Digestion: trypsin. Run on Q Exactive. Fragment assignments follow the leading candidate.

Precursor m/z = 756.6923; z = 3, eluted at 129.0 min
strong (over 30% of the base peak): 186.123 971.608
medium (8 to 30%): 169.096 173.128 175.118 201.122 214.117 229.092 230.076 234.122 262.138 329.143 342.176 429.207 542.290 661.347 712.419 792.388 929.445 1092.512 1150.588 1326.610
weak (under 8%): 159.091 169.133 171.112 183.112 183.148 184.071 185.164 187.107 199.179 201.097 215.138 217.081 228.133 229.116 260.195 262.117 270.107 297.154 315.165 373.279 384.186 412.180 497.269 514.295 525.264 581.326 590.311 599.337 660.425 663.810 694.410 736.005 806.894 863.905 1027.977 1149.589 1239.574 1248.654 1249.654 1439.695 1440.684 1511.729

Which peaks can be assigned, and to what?
262.138 y2, 590.311 y6, 661.347 y7, 792.388 y8, 929.445 y9, 1092.512 y10, 1239.574 y11, 1326.610 y12, 663.810 y12²⁺, 1439.695 y13, 863.905 y16²⁺, 1027.977 y19²⁺, 214.117 b2, 186.123 a2, 329.143 internal-VND

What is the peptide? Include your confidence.
NVNDVDTALSFYHMAGASIDK
Chance of being right: 0.99
Alternative assignments: nothing close
Another precursor seems to contribute: TVNNIPTISSIILK [z=2] - 201.122 b2, 260.195 y2, 315.165 b3, 373.279 y3, 429.207 b4, 542.290 b5, 660.425 y6, 971.608 y9